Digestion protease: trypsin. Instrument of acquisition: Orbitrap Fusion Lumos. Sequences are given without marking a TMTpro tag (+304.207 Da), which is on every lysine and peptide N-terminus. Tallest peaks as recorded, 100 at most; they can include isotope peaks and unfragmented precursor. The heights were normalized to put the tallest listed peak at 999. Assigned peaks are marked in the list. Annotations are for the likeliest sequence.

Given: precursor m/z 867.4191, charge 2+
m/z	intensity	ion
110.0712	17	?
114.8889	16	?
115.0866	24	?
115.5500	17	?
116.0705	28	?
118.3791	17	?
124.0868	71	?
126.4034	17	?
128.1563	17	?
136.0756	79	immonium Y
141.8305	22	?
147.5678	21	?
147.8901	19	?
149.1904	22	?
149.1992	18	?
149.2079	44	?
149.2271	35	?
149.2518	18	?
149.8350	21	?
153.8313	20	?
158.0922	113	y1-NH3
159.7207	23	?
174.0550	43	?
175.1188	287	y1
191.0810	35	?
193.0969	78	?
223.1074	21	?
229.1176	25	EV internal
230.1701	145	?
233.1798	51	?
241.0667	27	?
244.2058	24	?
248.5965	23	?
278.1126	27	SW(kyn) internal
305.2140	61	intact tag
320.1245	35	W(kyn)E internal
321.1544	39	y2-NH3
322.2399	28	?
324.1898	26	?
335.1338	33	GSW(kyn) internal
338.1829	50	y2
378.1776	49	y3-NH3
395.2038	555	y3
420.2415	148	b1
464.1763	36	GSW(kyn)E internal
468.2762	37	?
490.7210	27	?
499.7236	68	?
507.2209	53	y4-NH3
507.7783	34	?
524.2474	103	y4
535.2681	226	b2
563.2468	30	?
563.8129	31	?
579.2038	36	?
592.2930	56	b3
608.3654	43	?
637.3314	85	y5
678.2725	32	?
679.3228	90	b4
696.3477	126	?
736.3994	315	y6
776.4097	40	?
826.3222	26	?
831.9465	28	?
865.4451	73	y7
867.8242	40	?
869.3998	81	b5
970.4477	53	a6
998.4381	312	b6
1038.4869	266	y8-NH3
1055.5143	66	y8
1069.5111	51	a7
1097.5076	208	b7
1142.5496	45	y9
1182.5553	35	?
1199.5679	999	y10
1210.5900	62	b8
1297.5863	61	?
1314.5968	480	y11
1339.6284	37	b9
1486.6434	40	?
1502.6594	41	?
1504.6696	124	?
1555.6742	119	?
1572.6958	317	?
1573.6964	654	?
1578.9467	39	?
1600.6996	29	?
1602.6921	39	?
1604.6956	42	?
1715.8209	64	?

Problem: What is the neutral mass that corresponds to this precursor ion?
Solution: Subtract 1.00728 from the m/z and multiply the result by 2: 1732.824 Da.

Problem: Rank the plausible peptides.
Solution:
* DDGSW(kyn)EVIEGYR (prob. 0.90)

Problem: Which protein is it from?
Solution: Glutamate dehydrogenase 1, mitochondrial (Glud1, P26443), residues 125 to 136.

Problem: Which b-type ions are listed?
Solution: b1, b2, b3, b4, b5, b6, b7, b8 and b9.